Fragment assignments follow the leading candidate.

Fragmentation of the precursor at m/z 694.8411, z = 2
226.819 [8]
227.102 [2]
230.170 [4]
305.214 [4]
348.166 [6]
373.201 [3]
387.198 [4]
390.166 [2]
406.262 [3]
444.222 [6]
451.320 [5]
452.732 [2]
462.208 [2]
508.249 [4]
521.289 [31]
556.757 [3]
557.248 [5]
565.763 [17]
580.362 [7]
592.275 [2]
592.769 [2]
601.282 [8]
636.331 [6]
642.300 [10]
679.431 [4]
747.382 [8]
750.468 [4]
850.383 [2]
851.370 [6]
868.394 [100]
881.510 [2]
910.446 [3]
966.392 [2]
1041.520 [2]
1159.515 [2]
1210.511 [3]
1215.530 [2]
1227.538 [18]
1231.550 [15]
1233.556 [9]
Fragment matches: 642.300 y_4, 868.394 y_6, 406.262 b_1, 521.289 b_2, 747.382 b_4, 910.446 b_5, 348.166 y_2-NH3, 462.208 y_3-NH3, 850.383 y_6-H2O, 851.370 y_6-NH3, 966.392 y_7-NH3, 227.102 int. PE, 390.166 int. PEY, 305.214 intact tag
ID: [+304.2071]-TDPEYNW[+3.9949]R, 0.90
Calculated mass: 1387.6693 Da
Matched intensity: 55%
Backbone bonds with an ion: 4 of 7
From protein: Uncharacterized protein (Bd1956, Q6MLQ1)
Protein positions: 43-50
Organism: Bdellovibrio bacteriovorus
Order taken from the database: P3-E4, N6-R8

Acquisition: Enzymatic digestion was performed using trypsin. Mass spectrometer: Orbitrap Fusion Lumos.